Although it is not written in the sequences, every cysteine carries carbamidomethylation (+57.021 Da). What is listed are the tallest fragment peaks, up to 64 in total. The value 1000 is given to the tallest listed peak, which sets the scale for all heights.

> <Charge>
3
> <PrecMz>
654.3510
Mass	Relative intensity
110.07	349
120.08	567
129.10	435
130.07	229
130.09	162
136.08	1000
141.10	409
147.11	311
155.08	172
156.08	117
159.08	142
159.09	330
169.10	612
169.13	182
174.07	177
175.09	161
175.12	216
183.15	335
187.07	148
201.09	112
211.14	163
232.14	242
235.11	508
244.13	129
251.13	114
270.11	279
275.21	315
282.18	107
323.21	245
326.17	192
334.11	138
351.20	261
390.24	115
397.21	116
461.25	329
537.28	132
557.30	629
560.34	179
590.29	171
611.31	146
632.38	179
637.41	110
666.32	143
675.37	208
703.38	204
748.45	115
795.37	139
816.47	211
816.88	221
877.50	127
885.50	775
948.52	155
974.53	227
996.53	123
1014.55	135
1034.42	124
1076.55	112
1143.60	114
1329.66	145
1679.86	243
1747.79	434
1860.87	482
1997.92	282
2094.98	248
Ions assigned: y1 147.11, y2 275.21, y3 390.24, y5 560.34, y6 675.37, y8 885.50, y9 1014.55, y10 1143.60, y11 1329.66, y15 1679.86, b2 169.10, b3 282.18, b7 632.38, b10 1076.55, y1-18 129.10, y1-17 130.09, y9-18 996.53, a2 141.10, internal-PLD 326.17, internal-PGPV 351.20, internal-PLDA 397.21, internal-PGPVW 537.28, internal-PLDAVD 611.31, internal-PGPVWE 666.32, immonium W 159.09
Possible peptides:
* APLPGPVWEEPLDAVDKK [99%]
Mods: none
Chemical formula: C91H141N21O27
Matched intensity: 38%
Cleavages seen: 11 of 17
Measured neutral mass: 1960.031 Da
Order not fixed by the main ion series: A1-P2, P4-V7, P11-L12, A14-V15

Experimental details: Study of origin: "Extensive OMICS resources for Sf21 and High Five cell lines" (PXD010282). Species listed for the study: Spodoptera frugiperda and Trichoplusia ni. Recorded for this sample: strain: Sf21; material: cells; extract: tryptic peptides, high pH reversed-phase prefractionated; method: MaxQuant Andromeda peak list, HCD FTMS. Cleavage enzyme: trypsin. Fragments with a clear isotope pattern were recalculated as singly charged ions.